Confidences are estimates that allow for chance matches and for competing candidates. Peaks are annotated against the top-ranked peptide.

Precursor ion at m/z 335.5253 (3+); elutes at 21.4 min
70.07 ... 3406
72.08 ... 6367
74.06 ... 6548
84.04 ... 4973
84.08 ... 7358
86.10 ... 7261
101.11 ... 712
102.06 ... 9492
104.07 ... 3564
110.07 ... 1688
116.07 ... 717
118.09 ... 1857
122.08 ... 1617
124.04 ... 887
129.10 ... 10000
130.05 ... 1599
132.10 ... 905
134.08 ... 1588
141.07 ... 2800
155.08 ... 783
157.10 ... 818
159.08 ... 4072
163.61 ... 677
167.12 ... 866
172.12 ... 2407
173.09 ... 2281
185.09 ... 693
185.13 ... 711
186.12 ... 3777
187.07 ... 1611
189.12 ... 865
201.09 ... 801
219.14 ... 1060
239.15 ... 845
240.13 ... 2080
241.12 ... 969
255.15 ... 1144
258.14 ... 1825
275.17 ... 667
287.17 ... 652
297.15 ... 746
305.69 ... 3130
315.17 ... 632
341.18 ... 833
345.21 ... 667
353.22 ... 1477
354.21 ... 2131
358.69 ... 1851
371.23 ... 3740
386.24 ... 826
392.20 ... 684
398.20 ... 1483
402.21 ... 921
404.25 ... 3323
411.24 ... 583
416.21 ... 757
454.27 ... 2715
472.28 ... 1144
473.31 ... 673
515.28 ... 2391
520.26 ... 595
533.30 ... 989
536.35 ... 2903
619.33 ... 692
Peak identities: imm E = 102.06, imm K-NH3 = 84.08, imm L/I = 86.10, imm T = 74.06, imm V = 72.08, imm E-H2O = 84.04, b3 = 371.23, y4 = 404.25, b4-H2O = 454.27, y5-H2O = 515.28, b2-H2O = 240.13, y1 = 118.09, b2 = 258.14, b3-H2O = 353.22, b4 = 472.28, y2 = 219.14, y5 = 533.30, b2-NH3 = 241.12, y4-H2O = 386.24, internal TEGK = 416.21, internal EGK-H2O = 297.15, a1 = 101.11, internal GKT = 287.17, internal EGK = 315.17
Match: KEITEGKTV
Confidence: near certain, 99%
Formula: C43H77N11O16 | Matched intensity: 50% | Measured neutral mass: 1003.554 Da

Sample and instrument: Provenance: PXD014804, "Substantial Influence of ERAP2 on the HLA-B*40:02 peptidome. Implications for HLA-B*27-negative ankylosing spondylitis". The sample comes from Homo sapiens. Recorded for this sample: strain: HMy2.C1R transfected with HLA-B*40:02; material: B lymphoblastoid cells; extract: HLA class I-bound peptides (W6/32 immunoaffinity, acid elution). Which protease was used? None; the peptides were measured undigested. The measurements used Q Exactive as the mass spectrometer and HCD for fragmentation.